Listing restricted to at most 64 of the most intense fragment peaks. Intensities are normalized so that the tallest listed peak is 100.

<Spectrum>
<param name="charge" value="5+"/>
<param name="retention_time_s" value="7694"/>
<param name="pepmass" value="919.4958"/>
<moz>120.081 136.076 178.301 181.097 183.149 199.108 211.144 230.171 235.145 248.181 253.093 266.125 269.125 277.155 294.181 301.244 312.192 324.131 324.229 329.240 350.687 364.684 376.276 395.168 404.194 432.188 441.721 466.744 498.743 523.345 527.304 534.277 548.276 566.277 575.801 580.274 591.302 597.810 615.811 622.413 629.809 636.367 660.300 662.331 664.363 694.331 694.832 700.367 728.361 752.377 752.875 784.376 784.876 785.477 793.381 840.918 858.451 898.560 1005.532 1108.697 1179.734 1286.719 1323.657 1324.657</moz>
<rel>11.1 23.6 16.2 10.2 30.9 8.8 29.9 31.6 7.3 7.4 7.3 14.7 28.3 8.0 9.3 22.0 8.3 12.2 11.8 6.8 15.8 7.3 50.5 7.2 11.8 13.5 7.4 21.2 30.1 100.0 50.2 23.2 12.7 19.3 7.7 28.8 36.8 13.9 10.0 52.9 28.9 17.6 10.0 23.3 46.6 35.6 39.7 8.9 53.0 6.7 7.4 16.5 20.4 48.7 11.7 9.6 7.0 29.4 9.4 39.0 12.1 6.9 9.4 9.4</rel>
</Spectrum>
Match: (tmt)-VM(ox)DHPGNYVEPTIVTGLAHDAPIVHQETFAPILYVFK(tmt), probability 90%
Mods: a TMT 6/10/11-plex tag on the N-terminus, oxidation on M2 and a TMT 6/10/11-plex tag on K37
Mass error: +5.3 ppm
Share of listed intensity explained: 82%
Species: Mus musculus
Interpreted peaks: immonium F (120.08), immonium Y (136.08), internal-PT-H2O (181.10), internal-PI-CO (183.15), internal-PT (199.11), internal-PI (211.14), tag ion (230.17), internal-DH (253.09), internal-HQ (266.13), internal-PGN (269.13), internal-LY (277.16), internal-PTI-H2O (294.18), a1 (301.24), internal-PTI (312.19), internal-AHD (324.13), internal-PIL (324.23), b1 (329.24), b4++ (364.68), y1 (376.28), internal-HQE (395.17), internal-PGNY (432.19), b6++ (441.72), b7++ (498.74), y2 (523.35), b3-CH4SO (527.30), b8++ (580.27), b3 (591.30), y3 (622.41), b9++ (629.81), internal-PGNYVE (660.30), b4-CH4SO (664.36), b10++ (694.33), b10++ isotope (694.83), a4 (700.37), b4 (728.36), b12-H2O++ (784.38), b12-H2O++ isotope (784.88), y4 (785.48), b12++ (793.38), b13-H2O++ (840.92), y5 (898.56), y7 (1108.70), y8 (1179.73), b10-CH4SO (1323.66), b10-CH4SO isotope (1324.66)

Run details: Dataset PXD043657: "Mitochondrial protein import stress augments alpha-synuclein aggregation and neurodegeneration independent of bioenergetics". The sample was taken from Mus musculus. Experimental condition: material: spinal cord, Triton X-100 insoluble fraction; extract: 0.5% Triton X-100 insoluble fraction. The proteins were cleaved with trypsin. The peptides were measured on Orbitrap Fusion Lumos.